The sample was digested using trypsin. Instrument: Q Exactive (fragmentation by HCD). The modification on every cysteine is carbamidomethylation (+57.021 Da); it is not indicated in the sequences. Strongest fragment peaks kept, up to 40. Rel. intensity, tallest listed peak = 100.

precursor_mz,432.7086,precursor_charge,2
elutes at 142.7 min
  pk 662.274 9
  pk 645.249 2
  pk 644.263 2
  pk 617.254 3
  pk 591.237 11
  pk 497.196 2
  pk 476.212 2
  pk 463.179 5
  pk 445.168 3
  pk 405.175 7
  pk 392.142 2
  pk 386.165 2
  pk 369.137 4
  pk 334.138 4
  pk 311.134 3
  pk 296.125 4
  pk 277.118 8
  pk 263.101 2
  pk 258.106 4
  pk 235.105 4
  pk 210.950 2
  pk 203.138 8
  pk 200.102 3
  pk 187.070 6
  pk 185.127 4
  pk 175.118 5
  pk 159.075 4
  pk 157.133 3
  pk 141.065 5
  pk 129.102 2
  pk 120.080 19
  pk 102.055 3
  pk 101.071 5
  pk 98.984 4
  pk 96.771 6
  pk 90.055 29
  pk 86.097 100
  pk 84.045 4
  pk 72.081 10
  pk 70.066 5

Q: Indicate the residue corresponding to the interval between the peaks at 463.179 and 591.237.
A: Measured gap 128.058 versus residue mass 128.059: a match to glutamine (Q).

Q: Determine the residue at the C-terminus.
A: It is alanine (A).

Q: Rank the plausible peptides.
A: ADFEQALA
Match probability: 99%

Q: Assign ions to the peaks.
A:
84.045  Imm-E-H2O
86.097  Imm-L/I
90.055  y1+
101.071  Imm-Q
102.055  Imm-E
120.080  Imm-F
159.075  a2+
185.127  y2-H2O+
187.070  b2+
200.102  internal QA
203.138  y2+
235.105  internal DF-CO
258.106  internal EQ
263.101  internal DF
277.118  internal FE
334.138  b3+
392.142  internal DFE
405.175  internal FEQ
445.168  b4-H2O+
463.179  b4+
476.212  internal FEQA
591.237  b5+
644.263  b6-H2O+
645.249  b6-NH3+
662.274  b6+

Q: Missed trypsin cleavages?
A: Missed sites: 0.